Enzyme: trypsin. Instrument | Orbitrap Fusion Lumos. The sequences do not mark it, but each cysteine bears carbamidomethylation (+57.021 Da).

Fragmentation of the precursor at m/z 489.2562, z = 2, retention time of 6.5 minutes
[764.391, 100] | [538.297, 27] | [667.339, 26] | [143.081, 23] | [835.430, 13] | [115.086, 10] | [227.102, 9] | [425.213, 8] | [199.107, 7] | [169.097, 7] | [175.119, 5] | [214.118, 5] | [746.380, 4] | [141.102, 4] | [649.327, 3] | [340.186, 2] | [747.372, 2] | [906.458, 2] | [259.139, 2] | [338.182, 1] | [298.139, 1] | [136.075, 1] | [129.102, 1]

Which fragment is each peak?
- 175.119: y1
- 338.182: y2
- 425.213: y3
- 538.297: y4
- 667.339: y5
- 764.391: y6
- 835.430: y7
- 906.458: y8
- 143.081: b2
- 214.118: b3
- 649.327: y5-H2O
- 746.380: y6-H2O
- 747.372: y6-NH3
- 115.086: a2
- 141.102: int(AP-CO)
- 169.097: int(AP)
- 199.107: int(PE-CO)
- 227.102: int(PE)
- 298.139: int(APE)
- 340.186: int(PEL)
- 136.075: imm. Y

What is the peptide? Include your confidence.
AAAPELSYR
Confidence: very high, 99%

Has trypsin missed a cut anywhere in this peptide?
No, none.

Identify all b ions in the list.
b2 and b3.

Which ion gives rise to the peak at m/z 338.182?
The signal at m/z 338.182 corresponds to y2, namely the last 2 residues (YR), charge 1+.